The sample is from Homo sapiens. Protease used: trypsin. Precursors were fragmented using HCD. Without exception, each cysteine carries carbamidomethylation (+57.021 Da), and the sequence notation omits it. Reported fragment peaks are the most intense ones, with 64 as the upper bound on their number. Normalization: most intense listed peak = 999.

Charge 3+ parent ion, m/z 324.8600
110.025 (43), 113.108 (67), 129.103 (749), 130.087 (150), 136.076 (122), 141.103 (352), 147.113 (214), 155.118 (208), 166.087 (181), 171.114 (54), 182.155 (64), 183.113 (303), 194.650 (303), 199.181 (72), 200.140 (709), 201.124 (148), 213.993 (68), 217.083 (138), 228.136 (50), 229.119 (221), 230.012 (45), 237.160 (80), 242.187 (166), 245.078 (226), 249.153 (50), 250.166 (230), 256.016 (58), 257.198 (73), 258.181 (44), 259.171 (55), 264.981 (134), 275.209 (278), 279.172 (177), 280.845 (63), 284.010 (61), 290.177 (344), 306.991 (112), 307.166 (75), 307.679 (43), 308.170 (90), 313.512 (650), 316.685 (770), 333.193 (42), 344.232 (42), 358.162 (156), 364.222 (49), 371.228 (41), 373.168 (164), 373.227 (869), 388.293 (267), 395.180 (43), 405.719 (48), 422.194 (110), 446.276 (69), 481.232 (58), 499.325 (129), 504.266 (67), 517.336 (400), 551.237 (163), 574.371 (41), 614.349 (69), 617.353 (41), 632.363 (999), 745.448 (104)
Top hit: NILDELKK
P(correct): 45%
Alternative assignments: NILDEIKK, 45%
Observed mass: 971.558 Da
Interpreted peaks under the best match:
- 147.11: y1 +K
- 275.21: y2 +K
- 388.29: y3 +L
- 194.65: y3(2+)
- 517.34: y4 +E
- 259.17: y4(2+)
- 632.36: y5 +D
- 316.69: y5(2+)
- 745.45: y6 +L
- 373.23: y6(2+)
- 249.15: y6(3+)
- 228.14: b2 +NI
- 129.10: y1-H2O
- 130.09: y1-NH3
- 257.20: y2-H2O
- 258.18: y2-NH3
- 499.33: y4-H2O
- 250.17: y4-H2O(2+)
- 614.35: y5-H2O
- 307.68: y5-H2O(2+)
- 308.17: y5-NH3(2+)
- 364.22: y6-H2O(2+)
- 200.14: a2
- 201.12: internal LD-CO
- 217.08: internal DE-CO
- 229.12: internal LD
- 242.19: internal LK
- 245.08: internal DE
- 358.16: internal LDE
- 371.23: internal ELK